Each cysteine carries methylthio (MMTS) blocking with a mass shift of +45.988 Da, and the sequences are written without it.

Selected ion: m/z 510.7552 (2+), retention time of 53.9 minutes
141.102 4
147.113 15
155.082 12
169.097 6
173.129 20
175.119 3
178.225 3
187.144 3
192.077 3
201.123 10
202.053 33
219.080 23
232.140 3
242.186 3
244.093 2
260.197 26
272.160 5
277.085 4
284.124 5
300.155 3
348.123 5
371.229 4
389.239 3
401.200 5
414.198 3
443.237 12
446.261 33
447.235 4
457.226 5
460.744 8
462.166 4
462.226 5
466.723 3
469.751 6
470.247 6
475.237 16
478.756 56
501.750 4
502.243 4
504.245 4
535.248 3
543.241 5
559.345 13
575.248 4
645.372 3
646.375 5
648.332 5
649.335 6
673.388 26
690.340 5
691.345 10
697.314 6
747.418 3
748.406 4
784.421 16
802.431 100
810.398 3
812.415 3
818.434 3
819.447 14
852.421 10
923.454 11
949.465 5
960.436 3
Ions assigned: 147.113: y1, 155.082: b2-CH4SO, 219.080: b2, 242.186: y2-H2O, 244.093: internal EN, 260.197: y2, 277.085: internal M(ox)E, 284.124: b3-CH4SO, 300.155: internal IGE, 348.123: b3, 371.229: y3-H2O, 389.239: y3, 414.198: internal ENIG, 443.237: y8-CH4SO(2+), 446.261: y4, 462.166: b4, 466.723: y8-NH3(2+), 475.237: y8(2+), 478.756: precursor-CH4SO(2+), 501.750: precursor-H2O(2+), 502.243: precursor-NH3(2+), 559.345: y5, 575.248: b5, 673.388: y6, 697.314: b7-CH4SO, 784.421: y7-H2O, 802.431: y7, 810.398: b8-CH4SO, 949.465: y8
Peptide: AM(ox)ENIGELK
Conf.: 99%
Theoretical neutral mass: 1019.4957 Da
Bond coverage: 8 of 8
Protein's organism: Mus musculus
Precursor neutral mass: 1019.496 Da

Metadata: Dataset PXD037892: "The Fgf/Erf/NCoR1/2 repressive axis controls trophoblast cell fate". Species of origin: Mus musculus. Anti-FLAG M2 co-immunoprecipitation from nuclear extracts of Tbl1x-3xFlag trophoblast stem cells; on-bead trypsin/LysC digestion; nano RSLC coupled to Orbitrap Fusion Lumos or Q Exactive HF. Sample conditions: strain: TSGFP trophoblast stem cell line; material: trophoblast stem cells; genotype: Tbl1x-3xFlag overexpression; treatment: PD0325901; dose: 3 µM; extract: anti-FLAG co-immunoprecipitation of nuclear extract, on-bead digest; method: Orbitrap Fusion Lumos. Proteins were subjected to digestion with trypsin. Fragment ions were generated by HCD.